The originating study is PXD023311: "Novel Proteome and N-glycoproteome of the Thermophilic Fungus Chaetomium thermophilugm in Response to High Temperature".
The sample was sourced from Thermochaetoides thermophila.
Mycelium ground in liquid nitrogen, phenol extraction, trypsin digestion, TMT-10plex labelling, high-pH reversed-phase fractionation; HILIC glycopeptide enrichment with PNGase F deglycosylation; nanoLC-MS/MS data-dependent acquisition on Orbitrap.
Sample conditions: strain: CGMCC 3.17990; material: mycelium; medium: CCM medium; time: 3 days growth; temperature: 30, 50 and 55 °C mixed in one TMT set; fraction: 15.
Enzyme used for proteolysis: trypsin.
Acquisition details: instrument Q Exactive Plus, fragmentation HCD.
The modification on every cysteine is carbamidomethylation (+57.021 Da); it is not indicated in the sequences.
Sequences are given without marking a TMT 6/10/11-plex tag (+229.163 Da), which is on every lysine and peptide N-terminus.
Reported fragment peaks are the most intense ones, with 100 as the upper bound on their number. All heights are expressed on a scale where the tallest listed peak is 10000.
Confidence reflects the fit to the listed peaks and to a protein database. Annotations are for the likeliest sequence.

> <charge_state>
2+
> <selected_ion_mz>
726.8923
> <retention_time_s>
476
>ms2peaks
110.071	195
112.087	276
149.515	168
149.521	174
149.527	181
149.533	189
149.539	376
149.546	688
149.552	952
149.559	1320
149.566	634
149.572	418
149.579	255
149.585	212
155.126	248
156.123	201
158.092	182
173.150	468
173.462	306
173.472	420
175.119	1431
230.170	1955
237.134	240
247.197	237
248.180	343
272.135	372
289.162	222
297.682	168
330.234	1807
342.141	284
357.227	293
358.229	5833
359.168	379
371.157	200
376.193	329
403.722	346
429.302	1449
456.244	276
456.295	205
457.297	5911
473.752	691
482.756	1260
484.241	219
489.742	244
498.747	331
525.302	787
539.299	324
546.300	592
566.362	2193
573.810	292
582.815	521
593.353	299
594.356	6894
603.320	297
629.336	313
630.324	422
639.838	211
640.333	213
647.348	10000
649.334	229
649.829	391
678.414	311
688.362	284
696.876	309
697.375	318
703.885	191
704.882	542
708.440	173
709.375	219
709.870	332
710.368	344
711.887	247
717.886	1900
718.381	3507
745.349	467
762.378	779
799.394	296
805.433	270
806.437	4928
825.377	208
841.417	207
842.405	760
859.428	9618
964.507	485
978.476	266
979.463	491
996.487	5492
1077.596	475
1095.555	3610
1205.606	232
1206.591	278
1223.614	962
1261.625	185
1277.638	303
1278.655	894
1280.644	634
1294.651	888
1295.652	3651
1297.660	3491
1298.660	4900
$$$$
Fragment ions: {"175.119": "y1", "289.162": "y2", "376.193": "y3", "546.300": "y5", "647.348": "y6", "762.378": "y7", "859.428": "y8", "996.487": "y9", "498.747": "y9²⁺", "1095.555": "y10", "358.229": "b1", "457.297": "b2", "594.356": "b3", "806.437": "b5", "403.722": "b5²⁺", "964.507": "b7", "482.756": "b7²⁺", "1077.596": "b8", "539.299": "b8²⁺", "582.815": "b9²⁺", "1278.655": "b10", "639.838": "b10²⁺", "158.092": "y1-NH3", "272.135": "y2-NH3", "359.168": "y3-NH3", "629.336": "y6-H2O", "630.324": "y6-NH3", "745.349": "y7-NH3", "841.417": "y8-H2O", "842.405": "y8-NH3", "978.476": "y9-H2O", "979.463": "y9-NH3", "489.742": "y9-H2O²⁺", "473.752": "b7-H2O²⁺", "573.810": "b9-H2O²⁺", "330.234": "a1", "429.302": "a2", "566.362": "a3", "717.886": "p-H2O²⁺", "718.381": "p-NH3²⁺", "237.134": "int VH", "371.157": "int PDTG", "484.241": "int PDTGI", "110.071": "imm. H", "112.087": "imm. R-NH3", "230.170": "cleaved tag"}
Ranking: {"QVHPDTGISNR": "firm, 99%"}
Mods: only the fixed ones
Molecular formula: C58[13C]4H102N19[15N]O20
Calculated mass: 1451.7684 Da
Bonds covered: 10 of 10
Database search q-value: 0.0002
Source protein: Histone H2B (CTHT_0048210, G0SAY2)
Taxon: Chaetomium thermophilum
Neutral mass: 1451.770 Da